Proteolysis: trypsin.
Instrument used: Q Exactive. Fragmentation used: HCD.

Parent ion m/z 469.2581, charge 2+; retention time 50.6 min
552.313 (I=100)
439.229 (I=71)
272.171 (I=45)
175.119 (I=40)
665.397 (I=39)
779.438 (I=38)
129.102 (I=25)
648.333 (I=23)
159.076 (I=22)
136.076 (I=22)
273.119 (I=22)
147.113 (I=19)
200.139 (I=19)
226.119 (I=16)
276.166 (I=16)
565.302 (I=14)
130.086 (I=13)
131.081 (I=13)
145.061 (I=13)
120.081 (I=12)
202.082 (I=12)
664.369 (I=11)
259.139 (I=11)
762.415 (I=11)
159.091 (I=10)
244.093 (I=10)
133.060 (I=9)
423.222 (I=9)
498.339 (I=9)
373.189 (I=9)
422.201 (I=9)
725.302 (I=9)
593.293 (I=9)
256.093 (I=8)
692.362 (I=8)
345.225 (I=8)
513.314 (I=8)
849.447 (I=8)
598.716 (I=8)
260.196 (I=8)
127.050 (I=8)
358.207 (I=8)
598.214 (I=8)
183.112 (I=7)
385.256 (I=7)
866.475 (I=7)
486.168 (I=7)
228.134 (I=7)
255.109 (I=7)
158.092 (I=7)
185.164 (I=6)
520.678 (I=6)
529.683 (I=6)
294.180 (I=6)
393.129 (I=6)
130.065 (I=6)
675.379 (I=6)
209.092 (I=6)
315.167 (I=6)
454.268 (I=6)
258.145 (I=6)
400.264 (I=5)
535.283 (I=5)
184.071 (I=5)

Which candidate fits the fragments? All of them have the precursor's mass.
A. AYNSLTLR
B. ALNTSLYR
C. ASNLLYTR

Final answer: C, ASNLLYTR. The counts of b and y ions that match are 2 for A, 2 for B and 9 for C.

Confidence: 99%
Explained peaks:
| m/z | ion |
|---|---|
| 175.119 | y1 |
| 276.166 | y2 |
| 439.229 | y3 |
| 552.313 | y4 |
| 665.397 | y5 |
| 779.438 | y6 |
| 866.475 | y7 |
| 159.076 | b2 |
| 273.119 | b3 |
| 158.092 | y1-NH3 |
| 259.139 | y2-NH3 |
| 422.201 | y3-NH3 |
| 535.283 | y4-NH3 |
| 762.415 | y6-NH3 |
| 849.447 | y7-NH3 |
| 255.109 | b3-H2O |
| 256.093 | b3-NH3 |
| 131.081 | a2 |
| 184.071 | internal SN-H2O |
| 200.139 | internal NL-CO |
| 202.082 | internal SN |
| 228.134 | internal NL |
| 315.167 | internal SNL |
| 136.076 | imm(Y) |